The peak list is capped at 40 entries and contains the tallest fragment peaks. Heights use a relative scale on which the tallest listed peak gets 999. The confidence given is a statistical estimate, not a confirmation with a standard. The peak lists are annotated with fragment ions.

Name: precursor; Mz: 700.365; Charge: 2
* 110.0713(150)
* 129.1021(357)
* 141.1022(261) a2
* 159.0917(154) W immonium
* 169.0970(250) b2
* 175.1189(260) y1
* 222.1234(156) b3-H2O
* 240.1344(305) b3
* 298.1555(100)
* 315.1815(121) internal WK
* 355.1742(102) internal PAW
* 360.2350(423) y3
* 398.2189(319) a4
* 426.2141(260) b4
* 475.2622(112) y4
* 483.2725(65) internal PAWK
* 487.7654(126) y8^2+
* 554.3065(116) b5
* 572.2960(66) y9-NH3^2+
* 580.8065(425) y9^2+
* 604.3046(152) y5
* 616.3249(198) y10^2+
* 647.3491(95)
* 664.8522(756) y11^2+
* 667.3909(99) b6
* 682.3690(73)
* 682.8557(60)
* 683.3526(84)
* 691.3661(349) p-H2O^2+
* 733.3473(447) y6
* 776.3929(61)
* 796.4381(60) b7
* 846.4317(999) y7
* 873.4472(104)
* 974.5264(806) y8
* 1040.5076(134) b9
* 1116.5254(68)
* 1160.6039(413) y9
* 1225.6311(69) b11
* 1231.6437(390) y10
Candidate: APAWKLEEDGKR (confidence 90%)
PTMs: none | Explained intensity: 88% | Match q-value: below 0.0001 | Taxon: Akkermansia muciniphila | Order taken from the database: G10-K11

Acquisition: The specimen is from Akkermansia muciniphila ATCC BAA-835. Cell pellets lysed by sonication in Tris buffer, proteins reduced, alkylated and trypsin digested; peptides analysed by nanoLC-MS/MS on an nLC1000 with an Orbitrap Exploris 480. Sample conditions: strain: MucT (ATCC BAA-835); material: cells; medium: basal medium; treatment: vehicle control; time: 21 h. The digestion used trypsin. Tandem mass spectra were obtained on Orbitrap Exploris 480 by means of HCD fragmentation.